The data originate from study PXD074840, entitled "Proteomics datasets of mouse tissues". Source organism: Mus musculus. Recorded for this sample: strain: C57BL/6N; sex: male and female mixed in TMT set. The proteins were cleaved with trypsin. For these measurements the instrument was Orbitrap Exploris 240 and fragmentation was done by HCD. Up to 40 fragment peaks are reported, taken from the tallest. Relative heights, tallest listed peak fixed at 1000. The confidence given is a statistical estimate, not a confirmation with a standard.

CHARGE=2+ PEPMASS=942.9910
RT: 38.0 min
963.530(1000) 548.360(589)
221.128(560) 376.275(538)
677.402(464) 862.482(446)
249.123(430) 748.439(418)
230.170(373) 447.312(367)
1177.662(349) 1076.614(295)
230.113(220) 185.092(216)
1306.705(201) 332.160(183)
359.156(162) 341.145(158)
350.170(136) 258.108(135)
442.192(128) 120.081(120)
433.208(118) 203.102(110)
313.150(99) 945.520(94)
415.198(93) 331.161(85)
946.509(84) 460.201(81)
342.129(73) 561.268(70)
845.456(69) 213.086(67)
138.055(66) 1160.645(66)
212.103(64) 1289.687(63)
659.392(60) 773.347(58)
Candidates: {"TFTTQETITNAETAK(tmt)": 0.99}
Calculated mass: 1883.9679 Da; Precursor error: -0.3 ppm; Explained intensity: 95%; Bonds covered: 12 of 14; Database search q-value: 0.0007
Matched peaks: 376.275 y1; 447.312 y2; 548.360 y3; 677.402 y4; 748.439 y5; 862.482 y6; 963.530 y7; 1076.614 y8; 1177.662 y9; 1306.705 y10; 249.123 b2; 350.170 b3; 659.392 y4-H2O; 845.456 y6-NH3; 945.520 y7-H2O; 946.509 y7-NH3; 1160.645 y9-NH3; 1289.687 y10-NH3; 332.160 b3-H2O; 433.208 b4-H2O; 561.268 b5-H2O; 221.128 a2; 185.092 internal-TT-H2O; 203.102 internal-TT; 212.103 internal-TQ-H2O; 230.113 internal-TQ; 258.108 internal-QE; 313.150 internal-TTQ-H2O; 331.161 internal-TTQ; 341.145 internal-TQE-H2O; 359.156 internal-TQE; 460.201 internal-TTQE; 120.081 imm(F); 230.170 intact tag